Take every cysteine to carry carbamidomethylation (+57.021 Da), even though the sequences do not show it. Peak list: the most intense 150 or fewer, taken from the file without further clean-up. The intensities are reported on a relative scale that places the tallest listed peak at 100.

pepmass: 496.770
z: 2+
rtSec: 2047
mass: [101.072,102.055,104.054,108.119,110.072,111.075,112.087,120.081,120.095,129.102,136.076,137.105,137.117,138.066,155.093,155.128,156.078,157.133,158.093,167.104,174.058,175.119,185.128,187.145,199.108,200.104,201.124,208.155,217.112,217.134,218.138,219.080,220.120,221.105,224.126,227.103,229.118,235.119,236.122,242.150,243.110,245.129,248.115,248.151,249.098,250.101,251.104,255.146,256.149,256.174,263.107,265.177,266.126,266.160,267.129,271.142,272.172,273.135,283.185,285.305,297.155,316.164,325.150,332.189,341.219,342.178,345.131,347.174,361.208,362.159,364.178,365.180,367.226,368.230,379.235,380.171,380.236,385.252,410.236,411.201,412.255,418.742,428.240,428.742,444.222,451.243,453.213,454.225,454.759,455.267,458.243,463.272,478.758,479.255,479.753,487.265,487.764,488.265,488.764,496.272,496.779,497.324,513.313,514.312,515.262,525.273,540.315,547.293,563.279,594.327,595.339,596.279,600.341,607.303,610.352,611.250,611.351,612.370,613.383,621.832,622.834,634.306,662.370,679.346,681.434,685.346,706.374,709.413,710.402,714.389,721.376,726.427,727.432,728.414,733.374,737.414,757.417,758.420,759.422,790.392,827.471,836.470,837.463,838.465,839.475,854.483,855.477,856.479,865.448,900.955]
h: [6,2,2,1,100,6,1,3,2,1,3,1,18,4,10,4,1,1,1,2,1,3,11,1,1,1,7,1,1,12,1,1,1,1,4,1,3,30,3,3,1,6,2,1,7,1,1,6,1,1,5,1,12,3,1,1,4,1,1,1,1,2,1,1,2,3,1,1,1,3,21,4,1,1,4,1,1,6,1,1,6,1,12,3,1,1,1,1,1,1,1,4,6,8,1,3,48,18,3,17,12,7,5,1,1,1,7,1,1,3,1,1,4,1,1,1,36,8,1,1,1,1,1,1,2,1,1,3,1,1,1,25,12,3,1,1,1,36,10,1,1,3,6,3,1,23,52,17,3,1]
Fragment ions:
imm Q: 101.07
imm H: 110.07
imm H isotope: 111.08
imm R-NH3: 112.09
y1-NH3: 158.09
y1: 175.12
int. QL: 242.15
int. QN: 243.11
b2-H2O: 248.12
b2-NH3: 249.10
b2-NH3 isotope: 250.10
y2-NH3: 255.15
y2-NH3 isotope: 256.15
b2: 266.13
b2 isotope: 267.13
y2: 272.17
int. VQL: 341.22
int. QNV: 342.18
b3-H2O: 362.16
b3: 380.17
y3: 385.25
precursor-H2O^2+: 487.27
precursor-NH3^2+: 487.76
precursor-NH3^2+ isotope: 488.27
precursor-NH3^2+ 2nd isotope: 488.76
precursor^2+: 496.27
y4: 513.31
y4 isotope: 514.31
b5: 607.30
y6: 726.43
y6 isotope: 727.43
y7-NH3: 837.46
y7-NH3 isotope: 838.47
y7-NH3 2nd isotope: 839.48
y7: 854.48
First choice: HQNVQLPR isolated at M+1
Confidence: highly likely
Mods: none | Calculated mass: 990.5359 Da | Matched intensity: 41% | Backbone bonds with an ion: 7 of 7 | Species: Homo sapiens | Order not fixed by the main ion series: none

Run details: Taxonomy: Homo sapiens. The proteins were cleaved with trypsin. The peptide ions were fragmented by HCD.